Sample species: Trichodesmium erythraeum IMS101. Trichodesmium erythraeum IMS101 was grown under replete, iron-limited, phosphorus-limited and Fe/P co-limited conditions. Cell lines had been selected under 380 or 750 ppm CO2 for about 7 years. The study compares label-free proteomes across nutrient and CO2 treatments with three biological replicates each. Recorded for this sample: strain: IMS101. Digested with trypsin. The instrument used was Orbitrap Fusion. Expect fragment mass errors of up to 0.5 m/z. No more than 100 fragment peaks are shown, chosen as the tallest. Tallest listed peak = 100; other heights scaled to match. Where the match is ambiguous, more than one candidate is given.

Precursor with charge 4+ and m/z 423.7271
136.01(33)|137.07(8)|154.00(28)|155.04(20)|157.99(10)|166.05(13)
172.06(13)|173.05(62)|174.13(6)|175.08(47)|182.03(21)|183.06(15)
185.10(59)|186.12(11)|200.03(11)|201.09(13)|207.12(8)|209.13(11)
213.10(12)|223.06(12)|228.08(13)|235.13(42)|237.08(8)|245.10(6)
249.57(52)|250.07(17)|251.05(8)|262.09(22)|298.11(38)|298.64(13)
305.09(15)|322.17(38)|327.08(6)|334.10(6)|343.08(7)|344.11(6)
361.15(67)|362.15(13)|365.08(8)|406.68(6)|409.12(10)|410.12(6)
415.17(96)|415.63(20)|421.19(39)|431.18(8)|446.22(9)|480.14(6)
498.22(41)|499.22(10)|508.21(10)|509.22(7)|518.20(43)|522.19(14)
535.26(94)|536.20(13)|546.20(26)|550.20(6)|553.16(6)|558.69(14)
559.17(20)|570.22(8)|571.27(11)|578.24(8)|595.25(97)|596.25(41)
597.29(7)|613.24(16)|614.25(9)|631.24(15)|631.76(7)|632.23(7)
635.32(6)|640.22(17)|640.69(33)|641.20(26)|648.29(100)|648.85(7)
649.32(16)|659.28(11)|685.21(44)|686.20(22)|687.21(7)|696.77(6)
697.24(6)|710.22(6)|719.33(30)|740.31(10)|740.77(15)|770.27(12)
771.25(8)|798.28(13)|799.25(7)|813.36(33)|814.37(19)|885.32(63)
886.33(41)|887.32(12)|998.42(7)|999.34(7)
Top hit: VISLYSYRDPHVSR
Probability: 99%
Molecular formula: C76H118N22O22
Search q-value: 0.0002
Species: Trichodesmium erythraeum
Measured neutral mass: 1690.879 Da
Peaks accounted for: immonium Y 136.01, y1+ 175.08, a2+ 185.10, b2+ 213.10, y2-NH3+ 245.10, y4++ 249.57, y2+ 262.09, y5++ 298.11, y3-H2O+ 343.08, y3+ 361.15, y3+ isotope 362.15, y4-H2O+ 480.14, y4+ 498.22, y4+ isotope 499.22, y9++ 558.69, y5-NH3+ 578.24, y5+ 595.25, y5+ isotope 596.25, y10++ 640.69, y11++ 696.77, y6+ 710.22, y12++ 740.77